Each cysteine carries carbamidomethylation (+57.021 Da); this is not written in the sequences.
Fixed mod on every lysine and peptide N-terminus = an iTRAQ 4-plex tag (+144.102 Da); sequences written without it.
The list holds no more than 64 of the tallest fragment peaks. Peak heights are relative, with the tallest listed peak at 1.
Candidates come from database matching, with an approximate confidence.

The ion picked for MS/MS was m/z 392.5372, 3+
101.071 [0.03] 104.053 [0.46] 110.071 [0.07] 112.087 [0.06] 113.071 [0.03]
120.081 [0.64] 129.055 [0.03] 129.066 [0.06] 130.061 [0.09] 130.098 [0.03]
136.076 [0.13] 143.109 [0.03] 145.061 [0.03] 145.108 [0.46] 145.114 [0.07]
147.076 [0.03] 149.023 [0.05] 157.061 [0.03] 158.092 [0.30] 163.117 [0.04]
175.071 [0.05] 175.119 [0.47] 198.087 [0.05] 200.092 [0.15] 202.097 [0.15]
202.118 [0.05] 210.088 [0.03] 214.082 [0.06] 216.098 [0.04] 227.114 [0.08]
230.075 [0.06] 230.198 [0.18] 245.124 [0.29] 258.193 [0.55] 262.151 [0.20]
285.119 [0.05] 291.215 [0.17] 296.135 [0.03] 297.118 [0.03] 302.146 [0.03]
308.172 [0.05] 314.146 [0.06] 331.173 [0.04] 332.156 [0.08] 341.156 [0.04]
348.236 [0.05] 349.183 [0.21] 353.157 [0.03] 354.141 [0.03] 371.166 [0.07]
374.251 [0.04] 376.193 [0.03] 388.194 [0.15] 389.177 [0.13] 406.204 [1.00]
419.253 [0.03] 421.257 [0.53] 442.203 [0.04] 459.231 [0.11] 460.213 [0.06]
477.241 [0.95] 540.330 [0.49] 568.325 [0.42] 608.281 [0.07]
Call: IYFMAGSSR
Match confidence: very high, 99%
Mods: only the fixed ones
Theoretical neutral mass: 1174.5927 Da
Precursor error: -2.5 ppm
Intensity explained: 83%
Cleavages seen: 8 of 8
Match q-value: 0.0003
Source protein: Endoplasmin (Hsp90b1, P08113)
Residues: 538-546
Species: Mus musculus
Neutral mass: 1174.590 Da
Stretches of unproven order: none
Interpreted peaks: 406.204 [y4] | 477.241 [y5] | 120.081 [immonium F] | 258.193 [b1] | 421.257 [b2] | 540.330 [a3] | 175.119 [y1] | 104.053 [immonium M] | 145.108 [intact tag] | 568.325 [b3] | 158.092 [y1-NH3] | 245.124 [y2-NH3] | 349.183 [y3] | 262.151 [y2] | 230.198 [a1] | 388.194 [y4-H2O] | 136.076 [immonium Y] | 389.177 [y4-NH3] | 459.231 [y5-H2O] | 332.156 [y3-NH3] | 608.281 [y6] | 460.213 [y5-NH3] | 129.066 [int(AG)] | 112.087 [immonium R-NH3] | 175.071 [int(SS)] | 198.087 [int(AGS-H2O)] | 331.173 [y3-H2O] | 216.098 [int(AGS)] | 157.061 [int(SS-H2O)] | 147.076 [int(SS-CO)] | 145.061 [int(GS)] | 101.071 [int(AG-CO)] | 296.135 [y6-NH3(2+)]

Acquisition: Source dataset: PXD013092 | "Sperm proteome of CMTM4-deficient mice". The analysed material came from Mus musculus. The sample: material: sperm; itraq mix: Cmtm4 knockout and wild type. enzyme=trypsin. Instrument: Q Exactive.